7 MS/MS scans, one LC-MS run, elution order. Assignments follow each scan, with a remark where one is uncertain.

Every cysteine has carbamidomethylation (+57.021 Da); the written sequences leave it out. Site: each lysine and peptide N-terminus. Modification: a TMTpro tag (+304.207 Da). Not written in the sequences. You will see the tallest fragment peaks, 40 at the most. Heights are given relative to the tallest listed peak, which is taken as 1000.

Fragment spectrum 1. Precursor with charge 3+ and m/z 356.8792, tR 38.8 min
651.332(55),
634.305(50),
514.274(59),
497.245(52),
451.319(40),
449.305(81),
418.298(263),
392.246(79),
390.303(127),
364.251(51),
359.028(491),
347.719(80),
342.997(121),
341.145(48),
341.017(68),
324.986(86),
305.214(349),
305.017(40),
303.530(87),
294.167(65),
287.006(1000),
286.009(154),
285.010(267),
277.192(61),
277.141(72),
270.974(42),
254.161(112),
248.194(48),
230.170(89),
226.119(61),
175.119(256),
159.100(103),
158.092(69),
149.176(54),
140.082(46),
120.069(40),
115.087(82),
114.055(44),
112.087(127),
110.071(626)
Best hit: LHPNAGR
Probability correct: 50%
Alternative assignments: none found
What each peak is:
110.071: H immonium
305.214: intact tag
418.298: b1
175.119: y1
112.087: R-NH3 immonium
390.303: a1
158.092: y1-NH3
514.274: y5
651.332: y6
497.245: y5-NH3
634.305: y6-NH3

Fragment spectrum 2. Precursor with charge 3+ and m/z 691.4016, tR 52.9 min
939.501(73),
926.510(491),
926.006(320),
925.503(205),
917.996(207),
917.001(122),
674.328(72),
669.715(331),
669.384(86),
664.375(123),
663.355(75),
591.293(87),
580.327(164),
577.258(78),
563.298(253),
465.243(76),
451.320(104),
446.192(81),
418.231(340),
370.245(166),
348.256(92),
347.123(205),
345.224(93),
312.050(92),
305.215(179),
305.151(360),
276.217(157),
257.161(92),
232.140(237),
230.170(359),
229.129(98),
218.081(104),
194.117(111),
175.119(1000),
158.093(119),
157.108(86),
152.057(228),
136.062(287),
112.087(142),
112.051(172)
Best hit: unidentified

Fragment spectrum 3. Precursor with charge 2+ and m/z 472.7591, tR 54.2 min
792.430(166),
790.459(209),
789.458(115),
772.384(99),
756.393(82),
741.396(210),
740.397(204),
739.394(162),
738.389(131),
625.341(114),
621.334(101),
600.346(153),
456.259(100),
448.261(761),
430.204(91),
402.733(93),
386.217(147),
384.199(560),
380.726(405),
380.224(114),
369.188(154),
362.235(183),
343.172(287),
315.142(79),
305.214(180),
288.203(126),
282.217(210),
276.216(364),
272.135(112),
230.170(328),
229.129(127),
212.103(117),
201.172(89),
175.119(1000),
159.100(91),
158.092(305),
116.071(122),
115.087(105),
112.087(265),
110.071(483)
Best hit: unidentified

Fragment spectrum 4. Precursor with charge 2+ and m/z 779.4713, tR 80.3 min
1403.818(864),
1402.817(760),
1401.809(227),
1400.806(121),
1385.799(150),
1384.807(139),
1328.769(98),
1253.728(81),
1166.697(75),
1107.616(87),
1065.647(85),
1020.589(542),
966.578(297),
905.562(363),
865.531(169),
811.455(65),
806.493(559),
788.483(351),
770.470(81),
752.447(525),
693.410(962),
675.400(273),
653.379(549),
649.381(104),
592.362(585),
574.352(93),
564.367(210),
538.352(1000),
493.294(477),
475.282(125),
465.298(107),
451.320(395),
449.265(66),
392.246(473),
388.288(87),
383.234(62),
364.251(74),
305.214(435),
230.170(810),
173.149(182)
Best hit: STVTIVDSK
Probability correct: 99%
Alternative assignments: none found
What each peak is:
538.352: y2
693.410: b4
592.362: b3
806.493: b5
653.379: y3
1020.589: b7
752.447: y4
493.294: b2
392.246: b1
305.214: intact tag
451.320: y1
905.562: b6
788.483: b5-H2O
966.578: y6
675.400: b4-H2O
564.367: a3
865.531: y5
475.282: b2-H2O
465.298: a2
574.352: b3-H2O
1107.616: b8
1065.647: y7
770.470: prec-H2O^2
1166.697: y8
364.251: a1

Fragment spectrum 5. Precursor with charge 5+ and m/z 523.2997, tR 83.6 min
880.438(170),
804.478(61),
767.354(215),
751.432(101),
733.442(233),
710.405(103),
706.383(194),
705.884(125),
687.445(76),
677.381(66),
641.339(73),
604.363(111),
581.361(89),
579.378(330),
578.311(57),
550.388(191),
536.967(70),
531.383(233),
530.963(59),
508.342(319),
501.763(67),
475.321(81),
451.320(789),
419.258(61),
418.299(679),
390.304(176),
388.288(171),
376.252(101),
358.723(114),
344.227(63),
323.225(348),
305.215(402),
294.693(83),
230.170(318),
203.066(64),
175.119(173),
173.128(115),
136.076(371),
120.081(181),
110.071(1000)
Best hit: LLSDATVEKDESHAGK
Probability correct: 99%
Alternative assignments: none found
What each peak is:
110.071: H immonium
451.320: y1
418.299: b1
305.215: intact tag
579.378: y3
508.342: y2
733.442: b4
531.383: b2
390.304: a1
358.723: y4^2
536.967: y9^3
677.381: internal-EKD
203.066: internal-SD
804.478: b5

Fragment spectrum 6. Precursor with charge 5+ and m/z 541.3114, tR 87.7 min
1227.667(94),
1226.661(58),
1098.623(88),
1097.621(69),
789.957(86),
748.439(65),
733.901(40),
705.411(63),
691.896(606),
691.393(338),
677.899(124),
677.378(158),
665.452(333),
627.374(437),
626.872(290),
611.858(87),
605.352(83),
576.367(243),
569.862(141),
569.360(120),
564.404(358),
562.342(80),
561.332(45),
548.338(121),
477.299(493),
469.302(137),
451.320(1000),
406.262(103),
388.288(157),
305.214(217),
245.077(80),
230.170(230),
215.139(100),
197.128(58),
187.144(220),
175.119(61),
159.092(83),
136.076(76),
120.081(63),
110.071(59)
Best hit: KAEWEEVTNTAVEKR
Probability correct: 99%
Alternative assignments: none found
What each peak is:
305.214: intact tag
469.302: b3^2
611.858: y8^2
159.092: W immonium
562.342: b4^2
175.119: y1
561.332: y7^2

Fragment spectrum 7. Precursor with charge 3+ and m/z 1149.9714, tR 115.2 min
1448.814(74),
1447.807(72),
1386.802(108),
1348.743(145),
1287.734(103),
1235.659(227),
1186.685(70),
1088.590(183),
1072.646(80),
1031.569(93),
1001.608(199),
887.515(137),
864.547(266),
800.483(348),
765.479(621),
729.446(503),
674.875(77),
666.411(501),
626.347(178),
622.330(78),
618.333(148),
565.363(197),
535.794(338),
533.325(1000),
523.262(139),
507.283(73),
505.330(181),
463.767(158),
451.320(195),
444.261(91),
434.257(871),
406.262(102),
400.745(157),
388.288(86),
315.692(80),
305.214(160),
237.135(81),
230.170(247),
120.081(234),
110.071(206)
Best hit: EVPVASGSGFIVSEDGLIVTNAHVVTNK
Probability correct: 99%
Alternative assignments: none found
What each peak is:
533.325: b2
434.257: b1
765.479: y4
729.446: b4
666.411: y3
800.483: b5
864.547: y5
120.081: F immonium
1235.659: b10
110.071: H immonium
1001.608: y6
565.363: y2
451.320: y1
1088.590: b9
505.330: a2
305.214: intact tag
1348.743: b11
887.515: b6
1386.802: y10
1287.734: y9
406.262: a1
1031.569: b8
237.135: internal-HV
1072.646: y7
1448.814: b12 13C
1447.807: b12
1186.685: y8

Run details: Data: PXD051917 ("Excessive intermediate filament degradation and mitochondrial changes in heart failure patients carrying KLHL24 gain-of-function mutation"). The analysed material came from Homo sapiens. For digestion, trypsin was used. MS instrument: Orbitrap Exploris 480 | fragmentation: HCD.